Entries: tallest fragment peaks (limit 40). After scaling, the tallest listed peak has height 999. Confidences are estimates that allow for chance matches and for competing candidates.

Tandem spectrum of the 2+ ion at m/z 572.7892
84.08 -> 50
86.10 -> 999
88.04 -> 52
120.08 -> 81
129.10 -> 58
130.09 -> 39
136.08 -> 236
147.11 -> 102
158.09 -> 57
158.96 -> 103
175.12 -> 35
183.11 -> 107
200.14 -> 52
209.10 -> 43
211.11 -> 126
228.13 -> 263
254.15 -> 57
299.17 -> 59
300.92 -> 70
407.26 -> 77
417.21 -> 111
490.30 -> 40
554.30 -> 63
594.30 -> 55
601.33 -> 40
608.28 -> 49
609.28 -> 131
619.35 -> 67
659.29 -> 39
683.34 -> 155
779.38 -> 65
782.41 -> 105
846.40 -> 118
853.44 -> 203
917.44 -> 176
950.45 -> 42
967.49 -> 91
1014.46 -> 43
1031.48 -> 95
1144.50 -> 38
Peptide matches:
#1 LNAYEM(+15.99)FLK	0.99
Formula: C53H81N11O15S; Precursor error: +0.4 ppm; Bonds covered: 7 of 8; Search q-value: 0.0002; Species: Candidatus Nitrosocaldus; Order taken from the database: F7-L8
Peak assignments: 147.11 [y1]; 407.26 [y3]; 554.30 [y4]; 683.34 [y5]; 846.40 [y6]; 917.44 [y7]; 1031.48 [y8]; 228.13 [b2]; 299.17 [b3]; 129.10 [y1-H2O]; 130.09 [y1-NH3]; 490.30 [y4-CH4SO]; 619.35 [y5-CH4SO]; 782.41 [y6-CH4SO]; 853.44 [y7-CH4SO]; 967.49 [y8-CH4SO]; 1014.46 [y8-NH3]; 211.11 [b2-NH3]; 200.14 [a2]; 84.08 [imm(K-NH3)]; 86.10 [imm(L/I)]; 120.08 [imm(F)]; 136.08 [imm(Y)]

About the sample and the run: This sample is of Candidatus Nitrosocaldus cavascurensis origin. Conditions of this sample: material: cell membrane fraction; medium: freshwater medium with 1 mM ammonium chloride and 1 mM pyruvate; setting: bioreactor batch culture at 68 °C, pH 7.0; extract: n-dodecyl-beta-D-maltoside solubilized membrane proteins, blue-native PAGE gel bands. Cleaved with trypsin. Note that the instrument was Q Exactive HF. These are deconvoluted peaks, so an ion of higher charge, the precursor included, can appear at its 1+ m/z.